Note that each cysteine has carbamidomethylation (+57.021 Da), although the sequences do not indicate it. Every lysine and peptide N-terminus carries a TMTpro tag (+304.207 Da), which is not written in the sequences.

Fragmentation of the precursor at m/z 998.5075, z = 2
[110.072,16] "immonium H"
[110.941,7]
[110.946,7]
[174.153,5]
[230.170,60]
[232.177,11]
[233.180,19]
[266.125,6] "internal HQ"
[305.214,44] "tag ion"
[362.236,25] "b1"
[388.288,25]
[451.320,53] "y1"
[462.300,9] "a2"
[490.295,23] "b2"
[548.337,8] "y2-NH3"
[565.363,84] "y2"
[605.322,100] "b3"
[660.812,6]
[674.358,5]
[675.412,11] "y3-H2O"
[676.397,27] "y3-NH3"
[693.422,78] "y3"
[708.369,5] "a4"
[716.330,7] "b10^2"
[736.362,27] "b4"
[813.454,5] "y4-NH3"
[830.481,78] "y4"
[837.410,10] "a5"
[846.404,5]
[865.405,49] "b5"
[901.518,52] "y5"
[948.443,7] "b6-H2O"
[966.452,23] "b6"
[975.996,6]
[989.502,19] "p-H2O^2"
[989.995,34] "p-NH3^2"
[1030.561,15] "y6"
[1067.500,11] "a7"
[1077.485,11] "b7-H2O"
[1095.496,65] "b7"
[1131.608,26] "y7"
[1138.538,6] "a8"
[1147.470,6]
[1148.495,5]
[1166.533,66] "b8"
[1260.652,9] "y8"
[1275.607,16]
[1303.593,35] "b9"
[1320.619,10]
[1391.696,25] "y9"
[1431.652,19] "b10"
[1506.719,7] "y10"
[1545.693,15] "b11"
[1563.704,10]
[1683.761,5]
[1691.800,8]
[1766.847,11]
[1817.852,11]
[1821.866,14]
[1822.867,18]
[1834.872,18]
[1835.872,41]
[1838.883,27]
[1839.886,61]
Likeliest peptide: GQDMETEAHQNK [confident, 99%]
Mods: only the fixed ones
Calculated monoisotopic mass: 1994.9977 Da
Explained intensity: 73%
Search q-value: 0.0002
Protein: Transmembrane emp24 domain-containing protein 2 (TMED2, Q15363)
Residues: 118-129
Organism: Homo sapiens

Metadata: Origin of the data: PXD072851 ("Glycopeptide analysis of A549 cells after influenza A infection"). Experimental condition: organism: Homo sapiens; influenza A virus; strain: A549; material: cells; fraction: F13. The peptides come from proteins digested with trypsin. MS2 fragmentation method: HCD.